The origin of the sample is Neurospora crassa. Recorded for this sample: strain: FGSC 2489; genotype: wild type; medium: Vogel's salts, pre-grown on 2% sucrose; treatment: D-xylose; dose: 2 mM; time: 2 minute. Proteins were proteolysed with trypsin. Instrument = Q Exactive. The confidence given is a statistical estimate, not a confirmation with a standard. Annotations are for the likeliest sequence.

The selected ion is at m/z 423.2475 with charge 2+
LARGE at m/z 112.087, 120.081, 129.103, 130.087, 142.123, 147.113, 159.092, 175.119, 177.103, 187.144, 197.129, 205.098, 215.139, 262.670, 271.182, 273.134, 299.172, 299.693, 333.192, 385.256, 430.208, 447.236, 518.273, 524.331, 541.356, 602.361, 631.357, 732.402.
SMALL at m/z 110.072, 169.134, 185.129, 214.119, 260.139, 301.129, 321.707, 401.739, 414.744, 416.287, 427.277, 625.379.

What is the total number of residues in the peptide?
7 residues long.

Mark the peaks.
187.144	a2+
333.192	y2+
518.273	y4+
631.357	y5+
159.092	imm(W)
129.103	y1-H2O+
215.139	b2+
147.113	y1+
732.402	y6+
299.172	internal LAN
447.236	y3+
130.087	y1-NH3+
197.129	b2-H2O+
430.208	y3-NH3+

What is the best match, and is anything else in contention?
LTLANWK
Posterior probability: 99%

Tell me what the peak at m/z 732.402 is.
Peak at m/z 732.402, assigned y6+: the last 6 residues (TLANWK), charge 1+.